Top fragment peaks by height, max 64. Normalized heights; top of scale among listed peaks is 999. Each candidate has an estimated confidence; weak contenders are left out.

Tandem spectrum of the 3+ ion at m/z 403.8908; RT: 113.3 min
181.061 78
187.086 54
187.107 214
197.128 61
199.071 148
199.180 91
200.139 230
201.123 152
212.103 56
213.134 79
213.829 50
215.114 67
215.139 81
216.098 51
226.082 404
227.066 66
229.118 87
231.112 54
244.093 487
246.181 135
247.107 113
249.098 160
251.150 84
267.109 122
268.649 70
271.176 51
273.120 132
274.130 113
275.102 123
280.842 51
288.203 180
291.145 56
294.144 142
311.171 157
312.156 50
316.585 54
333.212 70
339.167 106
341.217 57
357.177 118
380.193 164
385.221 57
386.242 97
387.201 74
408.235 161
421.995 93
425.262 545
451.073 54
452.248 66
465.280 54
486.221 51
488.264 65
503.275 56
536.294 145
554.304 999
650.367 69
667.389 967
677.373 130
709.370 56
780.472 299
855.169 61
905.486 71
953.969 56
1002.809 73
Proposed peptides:
#1 SVENIIEHIR, confident, 99%
PTMs: none
Chemical formula: C52H88N16O17
Precursor mass error: -0.6 ppm
Share of listed intensity explained: 64%
Bond coverage: 6 of 9
Source protein: Uncharacterized N-acetyltransferase CT2212 (CT2212, P59599)
Precursor neutral mass: 1208.651 Da
Fragment annotation: 187.107: b2, 201.123: internal-VE-28, 213.134: y3(2+), 216.098: internal-EN-28, 226.082: internal-EN-18, 229.118: internal-VE, 244.093: internal-EN, 249.098: internal-EH-18, 251.150: internal-HI, 267.109: internal-EH, 268.649: y4-18(2+), 271.176: y2-17, 288.203: y2, 339.167: internal-ENI-18, 341.217: internal-NII, 357.177: internal-ENI, 380.193: internal-IEH, 408.235: y3-17, 425.262: y3, 503.275: y8-18(2+), 536.294: y4-18, 554.304: y4, 650.367: y5-17, 667.389: y5, 780.472: y6

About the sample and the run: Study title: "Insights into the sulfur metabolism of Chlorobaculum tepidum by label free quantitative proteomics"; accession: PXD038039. The material is from Chlorobaculum tepidum TLS. Sample conditions: material: whole cell lysate; time: 20 hours post incubation. Peptides were generated by digestion with trypsin. Note that fragmentation was by HCD.